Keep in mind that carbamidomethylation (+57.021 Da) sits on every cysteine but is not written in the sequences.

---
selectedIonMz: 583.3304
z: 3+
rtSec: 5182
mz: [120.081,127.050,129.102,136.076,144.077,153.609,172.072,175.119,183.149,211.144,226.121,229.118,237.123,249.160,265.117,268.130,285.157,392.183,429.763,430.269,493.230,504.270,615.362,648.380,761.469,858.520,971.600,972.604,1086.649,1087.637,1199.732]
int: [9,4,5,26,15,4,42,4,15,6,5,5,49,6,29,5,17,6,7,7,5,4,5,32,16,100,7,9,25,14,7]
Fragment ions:
648.38 y5+
761.47 y6+ +I
858.52 y7+ +P
429.76 y7++
971.60 y8+ +L
1086.65 y9+ +D
1199.73 y10+ +I
172.07 b2+ +NG
285.16 b3+ +I
129.10 y1-H2O+
268.13 b3-NH3+
144.08 a2+
183.15 internal LP-CO
211.14 internal LP
229.12 internal ID
237.12 internal TY-CO
265.12 internal TY
392.18 internal YID
493.23 internal TYID
615.36 internal PITFR
120.08 immonium F
136.08 immonium Y
430.27 y7++ isotope
972.60 y8+ isotope
Candidate peptides:
1. NGITYIDLPITFRPK - 99%
PTMs: none
Monoisotopic mass: 1746.9669 Da
Precursor error: +1.4 ppm
Share of listed intensity explained: 92%
Cleavages seen: 8 of 14
Protein match: Water stress and hypersensitive response domain-containing protein (A0A3Q7HJ62)
Species: Solanum lycopersicum
Measured neutral mass: 1746.969 Da
Order not fixed by the main ion series: N1-G2, T4-Y5, T11-K15

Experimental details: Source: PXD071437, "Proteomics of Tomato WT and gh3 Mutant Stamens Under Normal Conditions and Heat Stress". The sample under study is from Solanum lycopersicum. Recorded for this sample: strain: Micro-Tom; material: stamens from 10 mm floral buds. enzyme=trypsin. Instrument: Q Exactive.